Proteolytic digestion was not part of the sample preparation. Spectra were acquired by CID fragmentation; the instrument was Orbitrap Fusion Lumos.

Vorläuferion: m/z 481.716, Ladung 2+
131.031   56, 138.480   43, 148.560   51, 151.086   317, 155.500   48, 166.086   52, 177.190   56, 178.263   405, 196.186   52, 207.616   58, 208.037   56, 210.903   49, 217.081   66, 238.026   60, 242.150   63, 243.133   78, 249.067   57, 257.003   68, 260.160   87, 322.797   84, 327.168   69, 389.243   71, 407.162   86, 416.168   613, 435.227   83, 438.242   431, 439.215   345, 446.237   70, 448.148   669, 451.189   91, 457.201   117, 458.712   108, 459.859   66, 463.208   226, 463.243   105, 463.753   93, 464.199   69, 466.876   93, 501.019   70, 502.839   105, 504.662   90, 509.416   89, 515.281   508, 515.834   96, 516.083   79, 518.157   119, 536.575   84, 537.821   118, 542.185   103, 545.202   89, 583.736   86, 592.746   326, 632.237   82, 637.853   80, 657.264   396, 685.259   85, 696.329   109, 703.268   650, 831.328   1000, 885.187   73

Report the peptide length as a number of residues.
9 amino acid residues.

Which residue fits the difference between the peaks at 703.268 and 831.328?
That is a gap of 128.060, so it matches glutamine (Q) (residue mass 128.059).

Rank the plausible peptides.
GQM(ox)DPSAQI - high

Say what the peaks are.
831.328 b8
448.148 b4
703.268 b7
515.281 y5
545.202 b5
260.160 y2
685.259 b7-H2O
632.237 b6
243.133 y2-NH3
242.150 y2-H2O

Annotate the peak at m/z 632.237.
m/z 632.237 is assigned as b6, that is, the first 6 residues (GQMDPS), charge 1+.

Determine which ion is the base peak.
The peak at m/z 831.328 is assigned to b8, which represents the first 8 residues (GQMDPSAQ), charge 1+.

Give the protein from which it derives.
Integrator complex subunit 1 (INTS1, Q8N201), residues 2169 to 2177.